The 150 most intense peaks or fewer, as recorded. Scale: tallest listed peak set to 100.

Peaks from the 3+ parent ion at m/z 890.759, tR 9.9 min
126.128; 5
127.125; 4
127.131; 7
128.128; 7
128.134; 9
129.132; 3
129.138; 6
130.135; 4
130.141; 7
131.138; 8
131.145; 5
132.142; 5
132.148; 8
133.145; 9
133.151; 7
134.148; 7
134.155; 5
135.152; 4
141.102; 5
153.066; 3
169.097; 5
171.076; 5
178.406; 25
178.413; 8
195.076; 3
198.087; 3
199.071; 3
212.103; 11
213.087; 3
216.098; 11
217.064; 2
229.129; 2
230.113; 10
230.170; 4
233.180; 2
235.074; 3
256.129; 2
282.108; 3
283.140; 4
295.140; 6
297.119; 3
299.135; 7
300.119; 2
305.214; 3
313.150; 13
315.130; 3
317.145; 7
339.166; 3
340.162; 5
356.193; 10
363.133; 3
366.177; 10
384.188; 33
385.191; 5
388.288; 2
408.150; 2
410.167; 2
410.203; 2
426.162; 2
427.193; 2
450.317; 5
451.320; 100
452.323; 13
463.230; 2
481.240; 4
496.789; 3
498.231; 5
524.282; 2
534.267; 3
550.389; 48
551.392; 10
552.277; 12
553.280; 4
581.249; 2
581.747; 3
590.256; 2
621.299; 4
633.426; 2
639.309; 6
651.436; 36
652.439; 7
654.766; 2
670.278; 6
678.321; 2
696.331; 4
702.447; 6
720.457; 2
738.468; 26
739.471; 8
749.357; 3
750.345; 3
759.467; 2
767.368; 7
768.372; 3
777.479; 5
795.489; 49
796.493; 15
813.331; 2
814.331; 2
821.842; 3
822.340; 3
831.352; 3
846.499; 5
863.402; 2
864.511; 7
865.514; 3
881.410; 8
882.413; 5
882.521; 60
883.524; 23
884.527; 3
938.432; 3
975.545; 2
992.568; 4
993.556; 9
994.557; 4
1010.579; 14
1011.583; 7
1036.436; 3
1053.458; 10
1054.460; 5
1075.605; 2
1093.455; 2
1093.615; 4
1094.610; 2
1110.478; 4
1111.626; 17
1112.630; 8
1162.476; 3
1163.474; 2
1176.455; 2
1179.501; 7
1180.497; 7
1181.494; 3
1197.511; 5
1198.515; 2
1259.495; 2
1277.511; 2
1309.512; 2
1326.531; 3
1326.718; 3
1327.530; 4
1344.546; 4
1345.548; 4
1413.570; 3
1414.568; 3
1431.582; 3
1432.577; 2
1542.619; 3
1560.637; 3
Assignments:
* 451.320 = y1 +K(tmtpro)
* 550.389 = y2 +V
* 651.436 = y3 +T
* 738.468 = y4 +S
* 795.489 = y5 +G
* 882.521 = y6 +S
* 1010.579 = y7 +Q
* 1111.626 = y8 +T
* 1326.718 = y10 +SQ
* 169.097 = b2 +AP
* 283.140 = b3 +N
* 384.188 = b4 +T
* 481.240 = b5 +P
* 552.277 = b6 +A
* 639.309 = b7 +S
* 696.331 = b8 +G
* 767.368 = b9 +A
* 881.410 = b10 +N
* 938.432 = b11 +G
* 1053.458 = b12 +D
* 1110.478 = b13 +G
* 1197.511 = b14 +S
* 1344.546 = b15 +M(ox)
* 1431.582 = b16 +S
* 633.426 = y3-H2O
* 720.457 = y4-H2O
* 777.479 = y5-H2O
* 864.511 = y6-H2O
* 992.568 = y7-H2O
* 993.556 = y7-NH3
* 496.789 = y7-H2O++
* 1093.615 = y8-H2O
* 366.177 = b4-H2O
* 463.230 = b5-H2O
* 534.267 = b6-H2O
* 621.299 = b7-H2O
* 678.321 = b8-H2O
* 749.357 = b9-H2O
* 750.345 = b9-NH3
* 863.402 = b10-H2O
* 1036.436 = b12-NH3
* 1093.455 = b13-NH3
* 1179.501 = b14-H2O
* 1326.531 = b15-H2O
* 1327.530 = b15-NH3
* 1413.570 = b16-H2O
* 1542.619 = b17-NH3
* 141.102 = a2
* 356.193 = a4
* 524.282 = a6
* 198.087 = int. NT-H2O
* 212.103 = int. PN
* 216.098 = int. NT
* 217.064 = int. SM(ox)-H2O
* 230.113 = int. QT
* 235.074 = int. SM(ox)
* 256.129 = int. PAS
* 295.140 = int. PNT-H2O
* 299.135 = int. SQT-H2O
* 313.150 = int. PNT
* 317.145 = int. SQT
* 363.133 = int. M(ox)SQ
* 410.203 = int. PNTP
* 498.231 = int. PASGAN
* 305.214 = tag ion
* 126.128 = tag reporter
* 127.125 = tag reporter
* 127.131 = tag reporter
* 128.128 = tag reporter
* 128.134 = tag reporter
* 129.132 = tag reporter
* 129.138 = tag reporter
* 130.135 = tag reporter
* 130.141 = tag reporter
* 131.138 = tag reporter
* 131.145 = tag reporter
* 132.142 = tag reporter
* 132.148 = tag reporter
* 133.145 = tag reporter
* 133.151 = tag reporter
* 134.148 = tag reporter
* 134.155 = tag reporter
* 135.152 = tag reporter
* 385.191 = b4 isotope
* 452.323 = y1 isotope
* 551.392 = y2 isotope
* 553.280 = b6 isotope
* 652.439 = y3 isotope
* 739.471 = y4 isotope
* 768.372 = b9 isotope
* 796.493 = y5 isotope
* 865.514 = y6-H2O isotope
* 882.413 = b10 isotope
* 883.524 = y6 isotope
* 884.527 = y6 2nd isotope
* 994.557 = y7-NH3 isotope
* 1011.583 = y7 isotope
* 1054.460 = b12 isotope
* 1094.610 = y8-H2O isotope
* 1112.630 = y8 isotope
* 1180.497 = b14-H2O isotope
* 1181.494 = b14-H2O 2nd isotope
* 1198.515 = b14 isotope
* 1345.548 = b15 isotope
* 1414.568 = b16-H2O isotope
* 1432.577 = b16 isotope
Call: APNTPASGANGDGSM(ox)SQTQSGSTVK(tmtpro)
Certainty: 99%
Elemental formula: C100[13C]7H177N31[15N]2O44S
Calculated mass: 2669.2523 Da
Share of listed intensity explained: 86%
Bonds covered: 23 of 24
Protein: Protease 1 (P15636)
Location: 287-311
Order not shown by the fragments: A1-P2

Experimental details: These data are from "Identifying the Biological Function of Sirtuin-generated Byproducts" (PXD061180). The sample was obtained from Homo sapiens. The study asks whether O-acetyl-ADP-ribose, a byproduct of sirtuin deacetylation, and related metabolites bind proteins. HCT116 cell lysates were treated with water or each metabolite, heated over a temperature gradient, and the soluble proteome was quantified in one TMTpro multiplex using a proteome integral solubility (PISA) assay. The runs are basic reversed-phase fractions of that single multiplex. Conditions of this sample: strain: HCT116; material: cell lysate; extract: soluble fraction after 48-58 °C heat gradient; multiplexed treatments: water control, O-acetyl-ADP-ribose, ADP-ribose, nicotinamide, NAD, AMP (1 mM each). Digestion was done with trypsin. Spectra were recorded on Orbitrap Fusion Lumos using HCD fragmentation.